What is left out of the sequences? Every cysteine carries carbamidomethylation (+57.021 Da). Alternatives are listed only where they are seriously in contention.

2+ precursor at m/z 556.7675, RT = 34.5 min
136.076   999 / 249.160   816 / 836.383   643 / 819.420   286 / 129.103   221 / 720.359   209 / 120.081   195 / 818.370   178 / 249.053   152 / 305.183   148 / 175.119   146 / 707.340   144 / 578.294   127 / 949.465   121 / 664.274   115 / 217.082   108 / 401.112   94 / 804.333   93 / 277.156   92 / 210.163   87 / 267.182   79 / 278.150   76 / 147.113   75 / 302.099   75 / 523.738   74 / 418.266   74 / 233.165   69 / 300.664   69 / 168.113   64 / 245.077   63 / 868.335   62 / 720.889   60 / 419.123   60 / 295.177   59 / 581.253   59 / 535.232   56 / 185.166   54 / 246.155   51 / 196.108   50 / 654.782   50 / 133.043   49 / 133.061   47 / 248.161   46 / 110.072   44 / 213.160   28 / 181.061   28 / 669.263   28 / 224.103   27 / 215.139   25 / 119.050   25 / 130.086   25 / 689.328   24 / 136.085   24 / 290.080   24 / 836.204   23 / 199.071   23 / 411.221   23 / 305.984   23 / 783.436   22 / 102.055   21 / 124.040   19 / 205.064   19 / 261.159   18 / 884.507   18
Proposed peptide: YIEECLGTK
Probability: 0.50
Competing matches: YIEECIGTK, 0.50
The sequence fits with Ile and with Leu.
Observed mass: 1111.520 Da
Peak annotations for the leading candidate:
| m/z | ion |
|---|---|
| 102.06 | imm(E) |
| 129.10 | y1-H2O |
| 130.09 | y1-NH3 |
| 133.04 | imm(C(cam)) |
| 136.08 | imm(Y) |
| 147.11 | y1 |
| 248.16 | y2 |
| 249.16 | a2 |
| 277.16 | b2 |
| 290.08 | internal EC |
| 305.18 | y3 |
| 401.11 | internal EEC-H2O |
| 418.27 | y4 |
| 419.12 | internal EEC |
| 578.29 | y5 |
| 689.33 | y6-H2O |
| 707.34 | y6 |
| 818.37 | y7-H2O |
| 836.38 | y7 |
| 949.47 | y8 |

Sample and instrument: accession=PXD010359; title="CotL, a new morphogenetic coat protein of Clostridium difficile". Biological source: Clostridioides difficile 630. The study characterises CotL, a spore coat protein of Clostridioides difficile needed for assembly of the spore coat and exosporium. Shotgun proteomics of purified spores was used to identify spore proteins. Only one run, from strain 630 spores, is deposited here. Sample conditions: strain: 630; material: spores; extract: total spore proteins, urea 8 M. Protease: trypsin. Precursors were fragmented using HCD; instrument: Q Exactive HF.